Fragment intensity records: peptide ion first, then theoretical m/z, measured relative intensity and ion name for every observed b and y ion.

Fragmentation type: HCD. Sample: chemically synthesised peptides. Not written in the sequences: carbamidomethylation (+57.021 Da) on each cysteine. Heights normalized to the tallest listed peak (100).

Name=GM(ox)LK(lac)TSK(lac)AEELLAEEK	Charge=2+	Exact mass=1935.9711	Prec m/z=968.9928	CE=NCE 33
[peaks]
147.113	16% <y1>
205.064	100% <b2>
276.155	26% <y2>
318.148	32% <b3>
405.198	12% <y3>
476.235	50% <y4>
518.264	15% <b4>
589.319	34% <y5>
619.312	6% <b5>
702.403	20% <y6>
831.446	20% <y7>
960.488	26% <y8>
1031.526	55% <y9>
1231.642	25% <y10>
1318.674	53% <y11>
1419.721	78% <y12>
1619.837	13% <y13>
1732.922	5% <y14>

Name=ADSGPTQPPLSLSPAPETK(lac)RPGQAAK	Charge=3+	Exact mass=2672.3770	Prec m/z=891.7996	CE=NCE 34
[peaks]
147.113	6% <y1>
218.150	3% <y2>
331.125	1% <b4>
529.225	2% <b6>
571.320	5% <y6>
627.844	12% <y11(2+)>
657.284	7% <b7>
663.362	2% <y12(2+)>
711.889	5% <y13(2+)>
754.337	2% <b8>
755.405	4% <y14(2+)>
960.531	10% <y18(2+)>
1009.057	100% <y19(2+)>
1028.585	3% <y9>
1254.680	17% <y11>
1325.717	5% <y12>
1422.770	36% <y13>
1509.802	15% <y14>
1622.886	2% <y15>
1709.918	4% <y16>

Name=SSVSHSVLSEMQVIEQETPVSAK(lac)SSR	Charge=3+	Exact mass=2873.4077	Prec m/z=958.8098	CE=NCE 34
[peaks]
175.119	13% <y1>
262.151	7% <y2>
349.183	8% <y3>
452.248	7% <y8(2+)>
507.249	6% <b10(2+)>
549.299	7% <y4>
585.263	11% <b6>
620.336	7% <y5>
636.798	11% <b12(2+)>
684.331	15% <b7>
686.332	8% <b13(2+)>
707.368	34% <y6>
797.415	18% <b8>
806.437	7% <y7>
884.447	7% <b9>
903.489	100% <y8>
1004.537	52% <y9>
1013.490	32% <b10>
1133.580	33% <y10>
1144.530	17% <b11>
1261.638	27% <y11>
1272.589	29% <b12>
1371.657	22% <b13>
1390.681	30% <y12>
1484.741	15% <b14>
1503.765	11% <y13>
1613.784	6% <b15>

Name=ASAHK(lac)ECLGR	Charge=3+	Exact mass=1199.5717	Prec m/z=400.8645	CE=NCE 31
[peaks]
159.076	62% <b2>
175.119	81% <y1>
230.114	100% <b3>
232.140	38% <y2>
284.148	11% <b5(2+)>
345.224	26% <y3>
348.669	2% <b6(2+)>
367.172	4% <b4>
505.255	2% <y4>
565.275	3% <y9(2+)>
567.289	3% <b5>
696.331	6% <b6>

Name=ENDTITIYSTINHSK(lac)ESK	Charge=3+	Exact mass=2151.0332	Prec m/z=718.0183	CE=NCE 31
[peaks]
147.113	36% <y1>
234.145	38% <y2>
244.093	19% <b2>
359.120	11% <b3>
363.187	11% <y3>
460.167	5% <b4>
507.764	2% <y8(2+)>
558.288	17% <y9(2+)>
563.304	15% <y4>
601.804	35% <y10(2+)>
683.336	69% <y11(2+)>
739.878	34% <y12(2+)>
787.383	25% <b7>
787.394	25% <y6>
790.402	100% <y13(2+)>
846.944	24% <y14(2+)>
897.468	1% <y15(2+)>
901.437	46% <y7>
950.447	1% <b8>
954.981	2% <y16(2+)>
959.955	4% <b16(2+)>
1012.003	6% <y17(2+)>
1014.521	18% <y8>
1115.569	10% <y9>
1202.601	31% <y10>
1365.653	26% <b12>
1365.664	26% <y11>
1579.796	4% <y13>

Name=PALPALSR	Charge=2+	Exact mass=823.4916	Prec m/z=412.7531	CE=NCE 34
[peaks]
169.097	100% <b2>
175.119	40% <y1>
262.151	4% <y2>
272.166	8% <y5(2+)>
282.181	17% <b3>
375.235	6% <y3>
446.272	9% <y4>
543.325	97% <y5>
656.409	17% <y6>
727.446	18% <y7>

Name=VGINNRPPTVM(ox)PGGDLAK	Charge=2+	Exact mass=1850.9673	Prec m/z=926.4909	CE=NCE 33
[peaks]
147.113	9% <y1>
157.097	2% <b2>
218.150	2% <y2>
270.181	33% <b3>
331.234	4% <y3>
384.224	1% <b4>
446.261	1% <y4>
503.282	2% <y5>
560.304	3% <y6>
657.357	100% <y7>
675.353	2% <b13(2+)>

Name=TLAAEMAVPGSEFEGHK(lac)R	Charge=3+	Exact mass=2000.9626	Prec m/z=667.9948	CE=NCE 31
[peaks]
175.119	23% <y1>
215.139	59% <b2>
256.651	1% <y3(2+)>
285.161	3% <y4(2+)>
286.176	25% <b3>
357.213	5% <b4>
375.235	5% <y2>
486.256	2% <b5>
512.294	16% <y3>
531.254	4% <y8(2+)>
559.765	6% <y9(2+)>
569.315	15% <y4>
608.291	100% <y10(2+)>
617.296	3% <b6>
657.826	10% <y11(2+)>
688.333	2% <b7>
693.344	3% <y12(2+)>
698.358	3% <y5>
758.864	2% <y13(2+)>
787.402	4% <b8>
823.386	2% <y14(2+)>
845.426	6% <y6>
914.433	1% <b17(2+)>
974.469	1% <y7>
1028.508	1% <b11>
1061.501	8% <y8>
1118.522	9% <y9>
1215.575	76% <y10>
1314.644	2% <y11>
1385.681	1% <y12>

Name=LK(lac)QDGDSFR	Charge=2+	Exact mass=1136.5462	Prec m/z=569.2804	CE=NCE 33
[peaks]
175.119	21% <y1>
314.207	24% <b2>
322.187	2% <y2>
409.219	28% <y3>
412.680	1% <y7(2+)>
442.266	3% <b3>
512.738	14% <y8(2+)>
524.246	3% <y4>
581.268	35% <y5>
696.295	46% <y6>
729.341	2% <b6>
824.353	100% <y7>
1024.469	16% <y8>

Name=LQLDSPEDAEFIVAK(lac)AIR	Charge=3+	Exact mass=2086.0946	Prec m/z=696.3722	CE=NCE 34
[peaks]
175.119	28% <y1>
242.150	28% <b2>
288.203	17% <y2>
315.700	5% <y5(2+)>
355.234	5% <b3>
359.240	23% <y3>
365.235	3% <y6(2+)>
470.261	6% <b4>
557.293	9% <b5>
559.356	35% <y4>
630.393	78% <y5>
729.462	100% <y6>
783.388	4% <b7>
842.546	43% <y7>
898.415	10% <b8>
969.452	8% <b9>
989.614	35% <y8>
1098.495	22% <b10>
1118.657	13% <y9>
1189.694	3% <y10>
1245.563	10% <b11>
1304.721	4% <y11>
1358.647	3% <b12>

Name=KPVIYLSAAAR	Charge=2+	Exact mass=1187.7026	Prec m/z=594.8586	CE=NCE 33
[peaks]
175.119	31% <y1>
226.155	16% <b2>
246.156	2% <y2>
317.193	3% <y3>
325.223	15% <b3>
388.230	7% <y4>
438.307	17% <b4>
475.262	27% <y5>
530.811	14% <y10(2+)>
588.346	33% <y6>
601.371	5% <b5>
714.455	3% <b6>
751.410	95% <y7>
864.494	92% <y8>
943.561	3% <b9>
963.562	58% <y9>
1060.615	100% <y10>